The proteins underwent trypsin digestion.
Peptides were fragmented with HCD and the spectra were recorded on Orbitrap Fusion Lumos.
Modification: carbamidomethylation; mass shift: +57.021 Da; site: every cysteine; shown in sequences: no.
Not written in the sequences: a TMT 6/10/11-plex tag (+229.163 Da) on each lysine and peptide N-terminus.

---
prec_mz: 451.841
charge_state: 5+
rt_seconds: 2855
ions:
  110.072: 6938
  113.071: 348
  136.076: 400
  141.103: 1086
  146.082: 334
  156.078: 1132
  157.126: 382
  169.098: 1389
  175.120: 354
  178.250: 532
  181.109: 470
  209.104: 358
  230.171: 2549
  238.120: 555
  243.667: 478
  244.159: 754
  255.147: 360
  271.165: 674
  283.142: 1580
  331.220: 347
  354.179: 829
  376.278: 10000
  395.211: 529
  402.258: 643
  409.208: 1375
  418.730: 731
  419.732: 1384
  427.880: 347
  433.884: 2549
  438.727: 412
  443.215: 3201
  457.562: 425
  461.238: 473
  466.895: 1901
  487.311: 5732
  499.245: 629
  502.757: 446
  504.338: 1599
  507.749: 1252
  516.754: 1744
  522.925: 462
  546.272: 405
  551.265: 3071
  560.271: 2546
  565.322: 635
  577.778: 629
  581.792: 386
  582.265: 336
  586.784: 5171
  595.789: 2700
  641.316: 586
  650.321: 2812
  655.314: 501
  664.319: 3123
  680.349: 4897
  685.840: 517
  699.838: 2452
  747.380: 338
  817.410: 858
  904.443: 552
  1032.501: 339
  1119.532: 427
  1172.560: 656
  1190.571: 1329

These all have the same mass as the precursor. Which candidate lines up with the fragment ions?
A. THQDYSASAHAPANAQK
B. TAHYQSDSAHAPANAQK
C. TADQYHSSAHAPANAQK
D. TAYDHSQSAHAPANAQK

Option D. b and y ion matches: 15 for A, 16 for B, 16 for C and 21 for D.

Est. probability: 0.99
Peak annotations:
110.072 imm H
136.076 imm Y
141.103 AP-CO internal
169.098 AP internal
181.109 AH-CO internal
209.104 AH internal
230.171 cleaved tag
244.159 y2-NH3++
283.142 PAN internal
331.220 b1
354.179 APAN internal
376.278 y1
402.258 b2
409.208 b5++
443.215 b10+++
466.895 b11+++
487.311 y2-NH3
499.245 b12+++
504.338 y2
507.749 b7-H2O++
516.754 b7++
522.925 b13+++
551.265 b8-H2O++
560.271 b8++
565.322 b3
586.784 b9-H2O++
595.789 b9++
655.314 b10-H2O++
664.319 b10++
680.349 b4
699.838 b11++
817.410 b5
904.443 b6
1032.501 b7
1119.532 b8
1172.560 b9-H2O
1190.571 b9